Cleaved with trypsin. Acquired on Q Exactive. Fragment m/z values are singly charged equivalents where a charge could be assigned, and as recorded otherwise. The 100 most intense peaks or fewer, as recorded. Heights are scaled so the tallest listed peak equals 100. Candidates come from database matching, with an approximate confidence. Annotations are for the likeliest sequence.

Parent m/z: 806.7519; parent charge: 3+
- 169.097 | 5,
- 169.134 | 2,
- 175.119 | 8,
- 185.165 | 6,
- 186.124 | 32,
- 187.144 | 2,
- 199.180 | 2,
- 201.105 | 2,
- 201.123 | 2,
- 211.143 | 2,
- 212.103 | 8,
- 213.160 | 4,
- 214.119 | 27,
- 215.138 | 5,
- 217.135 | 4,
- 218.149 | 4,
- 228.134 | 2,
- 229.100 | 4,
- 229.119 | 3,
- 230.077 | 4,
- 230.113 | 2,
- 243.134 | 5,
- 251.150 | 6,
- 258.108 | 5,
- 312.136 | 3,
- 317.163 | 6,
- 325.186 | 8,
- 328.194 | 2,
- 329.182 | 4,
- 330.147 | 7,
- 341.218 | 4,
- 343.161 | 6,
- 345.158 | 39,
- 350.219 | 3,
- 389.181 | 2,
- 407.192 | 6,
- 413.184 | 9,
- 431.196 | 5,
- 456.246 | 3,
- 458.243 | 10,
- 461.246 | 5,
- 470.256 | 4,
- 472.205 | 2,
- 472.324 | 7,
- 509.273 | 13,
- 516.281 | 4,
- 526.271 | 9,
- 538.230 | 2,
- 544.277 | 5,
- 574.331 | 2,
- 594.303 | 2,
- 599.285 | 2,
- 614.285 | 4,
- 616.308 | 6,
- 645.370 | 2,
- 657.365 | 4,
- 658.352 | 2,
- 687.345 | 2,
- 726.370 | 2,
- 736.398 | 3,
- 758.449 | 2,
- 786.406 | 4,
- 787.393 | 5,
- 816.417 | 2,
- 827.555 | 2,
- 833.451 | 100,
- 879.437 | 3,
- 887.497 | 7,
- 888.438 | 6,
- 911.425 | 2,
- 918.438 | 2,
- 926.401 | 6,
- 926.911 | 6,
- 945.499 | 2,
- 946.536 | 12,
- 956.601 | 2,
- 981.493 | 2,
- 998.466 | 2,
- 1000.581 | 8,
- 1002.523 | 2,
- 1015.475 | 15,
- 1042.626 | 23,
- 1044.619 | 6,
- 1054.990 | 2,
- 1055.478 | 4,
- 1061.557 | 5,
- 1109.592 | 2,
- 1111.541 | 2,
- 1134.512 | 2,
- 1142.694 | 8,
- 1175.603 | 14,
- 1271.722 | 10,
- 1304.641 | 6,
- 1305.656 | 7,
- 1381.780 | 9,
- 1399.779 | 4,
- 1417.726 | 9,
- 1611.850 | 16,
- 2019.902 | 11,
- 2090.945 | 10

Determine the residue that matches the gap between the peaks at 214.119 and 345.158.
Gap of 131.039 observed, consistent with residue mass 131.040 for methionine (M).

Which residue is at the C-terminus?
K (lysine).

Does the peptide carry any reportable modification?
No.

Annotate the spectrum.
186.12: a2 | 187.14: internal-TI-CO | 201.11: internal-PM-CO | 201.12: y2-NH3 | 211.14: internal-IP | 212.10: internal-PN | 214.12: b2 | 215.14: internal-TI | 218.15: y2 | 228.13: internal-NI | 229.10: internal-PM | 229.12: internal-DI | 230.08: internal-ND | 243.13: internal-LE | 312.14: internal-PMT-H2O | 317.16: a3 | 325.19: internal-IPN | 329.18: y3-NH3 | 330.15: internal-PMT | 343.16: internal-NDI | 345.16: b3 | 431.20: internal-PMTT | 458.24: b4 | 472.21: internal-LEND | 509.27: y4 | 544.28: internal-PMTTI | 616.31: internal-PNIYQ | 657.37: internal-PMTTIL | 687.35: internal-PNIYQA | 736.40: y6 | 787.39: b7 | 816.42: y7-NH3 | 833.45: y7 | 888.44: b8 | 946.54: y8 | 1061.56: y9 | 1175.60: y10 | 1304.64: y11 | 1305.66: y11 13C | 1417.73: y12

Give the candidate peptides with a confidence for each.
NVMIPMTTILENDIPNIYQAK (99%)